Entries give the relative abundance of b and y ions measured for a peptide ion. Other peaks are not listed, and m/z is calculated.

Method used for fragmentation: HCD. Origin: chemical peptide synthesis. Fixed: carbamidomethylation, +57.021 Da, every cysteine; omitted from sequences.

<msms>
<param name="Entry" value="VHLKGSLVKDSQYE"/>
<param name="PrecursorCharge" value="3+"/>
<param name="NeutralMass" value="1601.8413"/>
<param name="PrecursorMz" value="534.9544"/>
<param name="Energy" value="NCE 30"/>
<mz>148.0604 237.1346 311.1237 350.2187 368.2292 417.7634 481.8109 539.3244 582.8404 627.3223 646.8697 683.8643 728.4014 735.4512 752.3937 769.3363 834.5196 868.4047 962.6146 1077.6415</mz>
<relInt>1.00 0.56 0.58 0.24 0.07 0.03 0.03 0.11 0.10 0.02 0.67 0.07 0.28 0.13 0.03 0.10 0.24 0.07 0.02 0.02</relInt>
<assignment>"y1" "b2" "y2" "b3" "b7^2" "b8^2" "b9^2" "b10^2" "b11^2" "y11^2" "b12^2" "y12^2" "b13^2" "b7" "y13^2" "y6" "b8" "y7" "b9" "b10"</assignment>
</msms>

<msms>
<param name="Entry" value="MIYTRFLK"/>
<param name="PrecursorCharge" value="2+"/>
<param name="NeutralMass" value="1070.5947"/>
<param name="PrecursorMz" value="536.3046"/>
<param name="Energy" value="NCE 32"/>
<mz>147.1128 245.1318 260.1969 332.7107 333.1756 406.7098 407.2653 408.1952 414.2423 463.2519 470.7844 509.2428 563.3664 664.4141 665.3439 812.4124 827.4774 925.4964 940.5615</mz>
<relInt>0.13 0.21 0.03 0.01 0.01 0.01 0.02 0.01 0.13 0.01 0.13 0.01 0.03 0.17 0.02 0.07 1.00 0.08 0.17</relInt>
<assignment>"y1" "b2" "y2" "y5^2" "b5^2" "b6^2" "y3" "b3" "y6^2" "b7^2" "y7^2" "b4" "y4" "y5" "b5" "b6" "y6" "b7" "y7"</assignment>
</msms>

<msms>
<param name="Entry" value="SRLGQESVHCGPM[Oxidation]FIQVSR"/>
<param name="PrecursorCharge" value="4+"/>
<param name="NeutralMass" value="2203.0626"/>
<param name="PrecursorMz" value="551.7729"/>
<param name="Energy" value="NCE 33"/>
<mz>175.1190 262.1510 361.2194 404.5244 436.8753 485.8871 489.2780 497.7569 577.7722 602.3621 606.2830 648.3136 654.3171 654.8093 728.3270 749.4304 758.3792 801.8612 857.4476 994.5065 1154.5371 1211.5586</mz>
<relInt>0.12 0.08 0.19 0.04 0.03 0.03 0.93 0.03 0.08 0.19 1.00 0.05 0.04 0.10 0.82 0.18 0.03 0.30 0.09 0.07 0.03 0.03</relInt>
<assignment>"y1" "y2" "y3" "b11^3" "b12^3" "b13^3" "y4" "b9^2" "b10^2" "y5" "b11^2" "b17^3" "y17^3" "b12^2" "b13^2" "y6" "b7" "b14^2" "b8" "b9" "b10" "b11"</assignment>
</msms>

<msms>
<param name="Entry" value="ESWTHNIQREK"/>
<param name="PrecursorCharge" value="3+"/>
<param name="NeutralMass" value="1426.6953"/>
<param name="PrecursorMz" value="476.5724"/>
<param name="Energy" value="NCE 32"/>
<mz>147.1128 217.0819 276.1554 280.6612 337.2032 394.2247 432.2565 462.7541 513.2780 560.3151 576.7809 606.3176 641.3022 649.8336 673.3992 787.4421 924.5010 1025.5487</mz>
<relInt>0.07 0.03 0.02 0.01 0.06 0.11 0.11 0.80 1.00 0.32 0.03 0.35 0.13 0.21 0.16 0.44 0.07 0.04</relInt>
<assignment>"y1" "b2" "y2" "y4^2" "y5^2" "y6^2" "y3" "y7^2" "y8^2" "y4" "b9^2" "y9^2" "b10^2" "y10^2" "y5" "y6" "y7" "y8"</assignment>
</msms>

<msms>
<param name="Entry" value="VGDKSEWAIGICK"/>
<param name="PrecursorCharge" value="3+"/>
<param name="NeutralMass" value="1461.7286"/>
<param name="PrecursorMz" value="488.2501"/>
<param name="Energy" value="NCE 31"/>
<mz>147.1128 157.0972 244.1292 295.6702 307.1435 400.2191 401.6901 420.2275 437.2087 477.2490 487.2511 488.7497 590.3331 596.3132 616.2937 653.8267 661.3702 682.3373 802.3730 847.4495 873.4101 1063.5240</mz>
<relInt>0.18 0.07 0.04 0.09 0.50 0.05 0.08 0.10 0.10 1.00 0.03 0.74 0.49 0.06 0.14 0.03 0.20 0.30 0.16 0.05 0.30 0.05</relInt>
<assignment>"y1" "b2" "b5^2" "y5^2" "y2" "b4" "b7^2" "y3" "b8^2" "y4" "b5" "y8^2" "y5" "y10^2" "b6" "y11^2" "y6" "y12^2" "b7" "y7" "b8" "y9"</assignment>
</msms>

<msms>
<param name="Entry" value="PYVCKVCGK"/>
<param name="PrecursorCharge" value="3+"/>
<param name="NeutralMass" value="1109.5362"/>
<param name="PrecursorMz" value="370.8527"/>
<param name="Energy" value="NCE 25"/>
<mz>147.1128 204.1343 232.1203 261.1234 296.1678 324.6623 360.1918 364.1649 374.1965 376.1831 425.7173 463.2333 482.7226 507.2490 520.2224 591.3283 648.3174 751.3589 850.4274</mz>
<relInt>0.06 0.12 0.06 0.26 0.03 0.03 0.17 0.42 0.05 0.50 0.74 0.36 0.01 1.00 0.08 0.25 0.05 0.56 0.07</relInt>
<assignment>"y1" "y2" "y4^2" "b2" "y5^2" "b5^2" "b3" "y3" "b6^2" "y6^2" "y7^2" "y4" "b8^2" "y8^2" "b4" "y5" "b5" "y6" "y7"</assignment>
</msms>

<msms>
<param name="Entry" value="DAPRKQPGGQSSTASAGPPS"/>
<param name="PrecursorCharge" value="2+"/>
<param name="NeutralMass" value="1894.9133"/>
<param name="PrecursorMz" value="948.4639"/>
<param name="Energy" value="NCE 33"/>
<mz>187.0713 203.1026 300.1554 357.1768 428.2140 440.2252 515.2460 561.7861 568.3202 586.2831 605.3022 655.8260 687.3308 691.3445 696.3787 734.8606 770.3792 774.3629 793.4315 798.8899 847.4163 850.4530 855.4319 861.3948 890.9504 895.9426 907.4744 1035.5330 1122.5651 1200.5491 1209.5970 1310.6448 1381.6819 1468.7139 1539.7510 1596.7725</mz>
<relInt>0.01 0.22 1.00 0.17 0.03 0.03 0.03 0.01 0.04 0.02 0.01 0.01 0.01 0.03 0.18 0.05 0.07 0.01 0.01 0.11 0.08 0.02 0.05 0.01 0.09 0.03 0.02 0.03 0.01 0.04 0.01 0.01 0.03 0.01 0.01 0.02</relInt>
<assignment>"b2" "y2" "y3" "y4" "y5" "b4" "y6" "b11^2" "b5" "y7" "b12^2" "b13^2" "y8" "b14^2" "b6" "b15^2" "b16^2" "y9" "b7" "b17^2" "b18^2" "b8" "y18^2" "y10" "y19^2" "b19^2" "b9" "b10" "b11" "y14" "b12" "b13" "b14" "b15" "b16" "b17"</assignment>
</msms>

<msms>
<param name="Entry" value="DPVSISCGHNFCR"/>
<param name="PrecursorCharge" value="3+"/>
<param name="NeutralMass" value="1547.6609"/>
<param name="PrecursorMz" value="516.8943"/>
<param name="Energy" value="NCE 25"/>
<mz>213.0870 312.1554 367.1636 395.6743 399.1874 475.6896 512.2715 519.2056 575.7477 596.2609 619.2637 668.7979 790.3413 950.3719 1037.4041</mz>
<relInt>0.12 0.13 0.01 0.01 0.02 0.05 0.02 0.34 0.22 0.02 1.00 0.45 0.05 0.02 0.04</relInt>
<assignment>"b2" "b3" "y5^2" "y6^2" "b4" "y7^2" "b5" "y8^2" "y9^2" "y4" "y10^2" "y11^2" "y6" "y7" "y8"</assignment>
</msms>

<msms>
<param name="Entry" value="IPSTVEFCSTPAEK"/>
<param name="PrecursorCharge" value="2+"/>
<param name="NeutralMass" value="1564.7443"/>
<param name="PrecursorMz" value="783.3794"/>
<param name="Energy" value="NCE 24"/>
<mz>147.1128 211.1441 276.1554 298.1761 347.1925 399.2238 444.2453 498.2922 545.2930 627.3348 632.3250 678.3110 726.8374 792.3557 939.4241 1068.4667 1122.5135 1167.5350 1268.5828 1290.6035 1355.6147 1419.6461 1452.6675</mz>
<relInt>0.04 0.10 0.02 0.04 0.02 0.04 0.22 0.10 0.03 0.08 0.06 0.02 1.00 0.12 0.19 0.31 0.06 0.09 0.08 0.01 0.15 0.03 0.02</relInt>
<assignment>"y1" "b2" "y2" "b3" "y3" "b4" "y4" "b5" "y5" "b6" "y6" "y12^2" "y13^2" "y7" "y8" "y9" "b10" "y10" "y11" "b12" "y12" "b13" "y13"</assignment>
</msms>

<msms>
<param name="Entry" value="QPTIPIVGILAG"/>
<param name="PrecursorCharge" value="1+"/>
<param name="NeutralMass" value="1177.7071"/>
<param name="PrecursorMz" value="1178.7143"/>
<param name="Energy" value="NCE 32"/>
<mz>226.1186 260.1605 327.1663 373.2445 430.2660 440.2504 529.3344 537.3031 650.3872 739.4713 749.4556 806.4771 852.5553 919.5612 1032.6451 1103.6823</mz>
<relInt>0.64 0.18 0.72 0.04 0.05 0.89 0.21 0.22 0.22 1.00 0.20 0.29 0.06 0.23 0.08 0.04</relInt>
<assignment>"b2" "y3" "b3" "y4" "y5" "b4" "y6" "b5" "b6" "y8" "b7" "b8" "y9" "b9" "b10" "b11"</assignment>
</msms>

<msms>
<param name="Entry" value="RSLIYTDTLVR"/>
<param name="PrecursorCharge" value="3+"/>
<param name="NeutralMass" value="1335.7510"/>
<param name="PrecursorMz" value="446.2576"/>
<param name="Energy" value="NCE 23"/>
<mz>175.1190 194.1394 235.6579 244.1404 244.6632 274.1874 302.1767 317.1896 352.7005 357.2245 367.7134 387.2714 425.2269 470.3085 475.7507 488.3191 603.3461 633.3719 704.3937 734.4196 849.4465 867.4570 950.4942</mz>
<relInt>0.05 0.01 0.02 0.01 0.04 0.17 0.02 0.05 0.07 0.26 0.10 0.20 0.12 1.00 0.04 0.38 0.52 0.57 0.41 0.08 0.16 0.11 0.03</relInt>
<assignment>"y1" "y3^2" "b4^2" "b2" "y4^2" "y2" "y5^2" "b5^2" "y6^2" "b3" "b6^2" "y3" "b7^2" "b4" "b8^2" "y4" "y5" "b5" "y6" "b6" "b7" "y7" "b8"</assignment>
</msms>

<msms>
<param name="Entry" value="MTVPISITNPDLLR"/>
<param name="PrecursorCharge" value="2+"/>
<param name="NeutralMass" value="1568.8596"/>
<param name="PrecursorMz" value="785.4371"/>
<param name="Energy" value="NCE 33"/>
<mz>175.1190 233.0954 288.2030 332.1638 401.2871 429.2166 516.3140 571.3324 613.3668 619.8588 629.3327 669.3930 727.4097 828.4574 941.5414 1028.5735 1141.6576 1238.7103 1337.7787 1438.8264</mz>
<relInt>0.06 0.17 0.03 0.02 0.14 0.03 0.01 0.01 0.27 0.42 0.01 0.04 0.16 0.51 0.25 1.00 0.18 0.93 0.03 0.02</relInt>
<assignment>"y1" "b2" "y2" "b3" "y3" "b4" "y4" "y10^2" "y5" "y11^2" "b6" "y12^2" "y6" "y7" "y8" "y9" "y10" "y11" "y12" "y13"</assignment>
</msms>

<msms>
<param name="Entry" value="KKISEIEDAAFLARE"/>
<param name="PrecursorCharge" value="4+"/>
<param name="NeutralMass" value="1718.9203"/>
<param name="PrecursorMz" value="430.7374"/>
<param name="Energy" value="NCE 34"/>
<mz>129.1022 148.0604 244.6450 257.1972 304.1616 318.1792 350.2236 370.2813 375.1987 414.7449 457.3133 472.2584 488.2827 507.7769 543.2955 586.3559 635.3511 699.4399 706.3882 828.4825 943.5095 1014.5466 1085.5837</mz>
<relInt>0.31 0.48 0.09 0.02 0.07 0.07 0.02 0.03 1.00 0.02 0.01 0.32 0.95 0.13 0.05 0.06 0.43 0.05 0.04 0.02 0.05 0.05 0.05</relInt>
<assignment>"b2^2" "y1" "y4^2" "b2" "y2" "y5^2" "b6^2" "b3" "y3" "b7^2" "b4" "b8^2" "y4" "b9^2" "b10^2" "b5" "y5" "b6" "y6" "b7" "b8" "b9" "b10"</assignment>
</msms>

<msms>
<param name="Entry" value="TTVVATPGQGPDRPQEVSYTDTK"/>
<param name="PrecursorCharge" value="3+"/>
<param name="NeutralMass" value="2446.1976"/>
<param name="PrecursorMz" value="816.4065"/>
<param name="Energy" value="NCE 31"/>
<mz>147.1128 203.1026 248.1605 302.1711 363.1874 401.2395 464.2351 472.2766 627.2985 714.3304 768.3704 796.8812 813.3989 889.4212 937.9476 942.4415 988.4714 1023.9900 1073.5242 1123.0583 1167.5529 1323.6539</mz>
<relInt>0.22 0.23 0.96 0.23 0.15 0.12 0.23 0.04 0.14 0.47 0.04 0.11 0.17 0.08 1.00 0.09 0.29 0.42 0.25 0.06 0.04 0.08</relInt>
<assignment>"y1" "b2" "y2" "b3" "y3" "b4" "y4" "b5" "y5" "y6" "y13^2" "y14^2" "y7" "y16^2" "y17^2" "y8" "y18^2" "y19^2" "y20^2" "y21^2" "y10" "y11"</assignment>
</msms>